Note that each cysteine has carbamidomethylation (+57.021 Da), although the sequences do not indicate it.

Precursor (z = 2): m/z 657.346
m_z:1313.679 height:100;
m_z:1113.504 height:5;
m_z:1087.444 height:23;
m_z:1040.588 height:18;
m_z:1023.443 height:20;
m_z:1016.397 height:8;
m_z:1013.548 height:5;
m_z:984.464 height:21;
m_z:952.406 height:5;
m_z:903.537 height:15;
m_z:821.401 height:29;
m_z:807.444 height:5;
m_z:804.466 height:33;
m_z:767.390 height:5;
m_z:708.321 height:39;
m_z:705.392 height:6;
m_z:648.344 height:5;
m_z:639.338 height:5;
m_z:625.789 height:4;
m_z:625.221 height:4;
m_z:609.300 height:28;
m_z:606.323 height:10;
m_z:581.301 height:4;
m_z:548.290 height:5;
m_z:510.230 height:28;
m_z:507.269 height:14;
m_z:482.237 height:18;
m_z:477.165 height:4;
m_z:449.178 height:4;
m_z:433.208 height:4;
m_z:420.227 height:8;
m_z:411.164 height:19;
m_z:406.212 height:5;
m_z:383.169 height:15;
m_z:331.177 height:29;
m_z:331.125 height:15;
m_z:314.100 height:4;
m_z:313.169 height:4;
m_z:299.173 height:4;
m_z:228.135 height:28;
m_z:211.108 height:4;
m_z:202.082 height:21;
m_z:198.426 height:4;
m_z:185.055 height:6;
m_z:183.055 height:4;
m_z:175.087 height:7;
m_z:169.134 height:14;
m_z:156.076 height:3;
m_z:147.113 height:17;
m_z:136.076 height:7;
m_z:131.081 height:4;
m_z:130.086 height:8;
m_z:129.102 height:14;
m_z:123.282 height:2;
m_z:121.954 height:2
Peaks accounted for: y1-H2O 129.102; y1-NH3 130.086; a2 131.081; y1 147.113; y2-H2O 331.177; a4 383.169; y3 406.212; b4 411.164; a5 482.237; b5 510.230; a6 581.301; y5 606.323; b6 609.300; precursor-H2O 2+ 648.344; y6 705.392; y7 804.466; b8 807.444; y8 903.537; y9 1040.588; precursor 1313.679
Top hit: TGDHVVVVTGW(ox)K
Reliability: moderate, 75%
Not ruled out: none of these [very low, 25%]
Measured neutral mass: 1312.677 Da

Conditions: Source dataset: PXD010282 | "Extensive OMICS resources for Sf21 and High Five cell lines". Species listed for the study: Spodoptera frugiperda and Trichoplusia ni. Sample details: strain: High Five; material: cells; extract: tryptic peptides, high pH reversed-phase prefractionated; method: MaxQuant Andromeda peak list, HCD FTMS. The sample was digested using trypsin. Charge deconvolution was applied to those fragments whose charge was readable.